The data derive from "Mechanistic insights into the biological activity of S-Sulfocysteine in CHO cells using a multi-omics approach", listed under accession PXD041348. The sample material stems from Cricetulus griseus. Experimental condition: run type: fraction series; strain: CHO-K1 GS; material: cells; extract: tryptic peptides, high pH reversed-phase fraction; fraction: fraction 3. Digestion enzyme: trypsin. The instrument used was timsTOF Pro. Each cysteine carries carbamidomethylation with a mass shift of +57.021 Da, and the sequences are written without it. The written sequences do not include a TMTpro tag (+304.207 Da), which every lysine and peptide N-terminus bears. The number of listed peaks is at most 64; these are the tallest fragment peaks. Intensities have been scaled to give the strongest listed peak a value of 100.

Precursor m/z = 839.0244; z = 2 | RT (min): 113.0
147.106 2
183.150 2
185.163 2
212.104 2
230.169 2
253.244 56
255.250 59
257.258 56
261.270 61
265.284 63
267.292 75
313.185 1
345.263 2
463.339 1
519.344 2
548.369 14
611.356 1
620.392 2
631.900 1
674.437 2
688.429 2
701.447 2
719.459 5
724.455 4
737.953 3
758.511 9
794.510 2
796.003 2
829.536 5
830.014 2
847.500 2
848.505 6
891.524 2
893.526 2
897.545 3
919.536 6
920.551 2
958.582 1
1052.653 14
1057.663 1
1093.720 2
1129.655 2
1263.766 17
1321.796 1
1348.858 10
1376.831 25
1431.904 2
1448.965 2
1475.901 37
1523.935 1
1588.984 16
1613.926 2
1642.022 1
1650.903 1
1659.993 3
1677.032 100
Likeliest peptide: TLTVEAPLPK [probable, 85%]
Modified residues: only the fixed ones
Elemental formula: C65[13C]14H135N13[15N]4O21
Matched intensity: 22%
Bonds covered: 6 of 9
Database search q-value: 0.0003
Observed mass: 1676.034 Da
Residues the ladder does not order: T1-L2, P7-L8, P9-K10
Fragment ions:
m/z 519.344: b2
m/z 548.369: y2
m/z 620.392: b3
m/z 701.447: b4-H2O
m/z 719.459: b4
m/z 758.511: y4
m/z 829.536: y5
m/z 830.014: precursor-H2O++
m/z 848.505: b5
m/z 919.536: b6
m/z 958.582: y6
m/z 1057.663: y7
m/z 1677.032: precursor